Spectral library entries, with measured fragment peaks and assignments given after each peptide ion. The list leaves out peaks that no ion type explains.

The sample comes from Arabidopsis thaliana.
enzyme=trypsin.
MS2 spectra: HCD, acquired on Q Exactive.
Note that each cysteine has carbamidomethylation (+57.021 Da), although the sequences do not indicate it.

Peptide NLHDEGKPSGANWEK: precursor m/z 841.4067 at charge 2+
110.0716 57 imm. H
129.1026 11 y(1)-H2O
130.0867 6 y(1)-NH3
147.1133 11 y(1)
159.0920 12 imm. W
200.1400 31 a(2)
251.1509 7 internal LH
253.0938 42 internal HD
258.1453 14 y(2)-H2O
276.1558 13 y(2)
347.1833 35 b(3)-H2O
348.1653 8 b(3)-NH3
364.1241 7 internal HDE-H2O
365.1940 44 b(3)
382.1348 11 internal HDE
427.1935 9 internal PSGAN
439.1601 6 internal HDEG
462.2365 21 y(3)
480.2213 31 b(4)
576.2753 22 y(4)
581.2685 7 a(5)
592.2387 6 b(5)-NH3
609.2645 25 b(5)
613.2730 7 internal PSGANW
666.2883 12 b(6)
695.3212 6 b(13)-NH3²⁺
704.3369 13 y(6)
718.8360 9 y(13)-H2O²⁺
719.3276 11 y(13)-NH3²⁺
727.8391 100 y(13)²⁺
768.3514 10 b(14)²⁺
777.3564 9 b(7)-NH3
784.3821 10 y(14)²⁺
791.3686 6 y(7)
794.3817 22 b(7)
832.3975 8 prec-H2O²⁺
832.8918 26 prec-NH3²⁺
870.4164 8 y(8)-H2O
888.4235 100 y(8)
1016.5157 7 y(9)
1073.5377 17 y(10)
1202.5826 10 y(11)
1317.6133 12 y(12)
Conf.: firm, 99%

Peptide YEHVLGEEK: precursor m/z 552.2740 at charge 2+
102.0551 5 imm. E
110.0716 33 imm. H
129.1026 43 y(1)-H2O
130.0865 23 y(1)-NH3
136.0760 100 imm. Y
147.1132 38 y(1)
209.1409 11 internal HV-CO
237.1352 15 internal HV
249.0987 7 internal EH-H2O
258.1452 21 y(2)-H2O
265.1186 20 a(2)
267.1097 7 internal EH
276.1570 14 y(2)
366.1754 6 internal EHV
406.2195 29 y(7)²⁺
412.1626 5 b(3)-H2O
430.1724 31 b(3)
461.7367 6 y(8)-H2O²⁺
462.2195 18 y(4)
529.2415 10 b(4)
575.3055 34 y(5)
674.3730 24 y(6)
811.4343 16 y(7)
Conf.: firm, 99%

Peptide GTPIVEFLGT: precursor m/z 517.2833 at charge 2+
102.0555 7 y(1)-H2O
120.0661 31 y(1)
120.0811 16 imm. F
131.0821 16 a(2)
159.0771 100 b(2)
171.1136 5 internal LG
177.0878 24 y(2)
183.1500 70 internal PI-CO
185.1656 2 internal IV-CO
201.1243 2 internal VE-CO
211.1451 45 internal PI
213.1607 3 internal IV
229.1194 16 internal VE
233.1658 30 internal FL-CO
238.1196 17 b(3)-H2O
249.1244 11 internal EF-CO
256.1302 5 b(3)
259.1089 5 internal EF-H2O
261.1607 18 internal FL
272.1616 27 y(3)-H2O
277.1192 19 internal EF
290.1721 5 y(3)
310.2137 23 internal PIV
318.1826 5 internal FLG
341.2201 7 a(4)
342.2023 3 internal IVE
351.2042 2 b(4)-H2O
369.2162 8 b(4)
372.1927 6 internal EFL-H2O
376.1880 23 internal VEF
390.2042 6 internal EFL
411.2626 4 internal TPIV
419.2307 10 y(4)-H2O
437.2388 4 y(4)
439.2569 27 internal PIVE
447.2249 2 internal EFLG
450.2733 6 b(5)-H2O
468.2840 5 b(5)
489.2734 7 internal IVEF
548.2736 4 y(5)-H2O
579.3167 6 b(6)-H2O
586.3263 20 internal PIVEF
597.3287 3 b(6)
647.3428 8 y(6)-H2O
699.4092 3 internal PIVEFL
726.3854 4 b(7)-H2O
Conf.: firm, 99%

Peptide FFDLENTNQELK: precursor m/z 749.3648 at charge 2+
120.0810 100 imm. F
129.1026 7 y(1)-H2O
130.0864 4 y(1)-NH3
147.1129 7 y(1)
201.1241 10 internal DL-CO
215.1397 4 internal LE-CO
216.0987 3 internal NT
229.1191 4 internal DL
243.1080 3 internal NQ
243.1349 4 internal LE
244.0930 3 internal EN
258.1083 3 internal QE
260.1971 7 y(2)
263.1034 7 internal FD
267.1495 58 a(2)
295.1449 15 b(2)
358.1630 4 internal DLE
371.2300 5 y(3)-H2O
372.1518 3 internal NQE
376.1883 3 internal FDL
410.1716 39 b(3)
473.2018 3 internal TNQE
499.2858 3 y(4)-H2O
500.2760 6 y(4)-NH3
631.3406 7 y(5)
732.3917 9 y(6)
829.3995 4 y(7)-NH3
846.4340 19 y(7)
957.4606 4 y(8)-H2O
958.4535 5 y(8)-NH3
975.4751 18 y(8)
1088.5557 7 y(9)
1186.5492 2 y(10)-NH3
1203.5870 13 y(10)
Conf.: firm, 99%

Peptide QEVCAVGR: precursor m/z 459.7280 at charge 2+
101.0712 32 a(1)
102.0553 53 imm. E
158.0928 35 y(1)-NH3
175.1195 100 y(1)
215.1145 21 y(2)-NH3
228.1353 22 internal AVG
230.1137 36 a(2)
232.1416 66 y(2)
240.0987 95 b(2)-H2O
241.0801 25 b(2)-NH3
258.1097 32 b(2)
402.2463 53 y(4)
450.7232 47 prec-H2O²⁺
562.2773 73 y(5)
661.3465 57 y(6)
Conf.: firm, 99%

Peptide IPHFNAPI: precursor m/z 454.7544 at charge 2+
110.0717 16 imm. H
120.0812 5 imm. F
141.1027 3 internal AP-CO
169.0976 2 internal AP
183.1498 14 a(2)
207.1249 4 internal PH-CO
211.1448 4 b(2)
229.1553 100 y(2)
235.1197 30 internal PH
257.1404 5 internal HF-CO
262.1190 3 internal FN
285.1351 12 internal HF
300.1924 2 y(3)
305.1617 3 b(5)²⁺
330.1932 13 b(3)-H2O
333.1572 5 internal FNA
348.2038 10 b(3)
382.1891 6 internal PHF
399.1767 11 internal HFN
467.2786 2 a(4)
470.2159 20 internal HFNA
495.2735 4 b(4)
496.2295 14 internal PHFN
567.2689 38 internal PHFNA
581.3204 3 a(5)
591.3060 1 b(5)-H2O
592.2926 3 b(5)-NH3
609.3162 13 b(5)
652.3590 22 a(6)
662.3439 2 b(6)-H2O
663.3297 7 b(6)-NH3
680.3536 31 b(6)
Conf.: good, 95%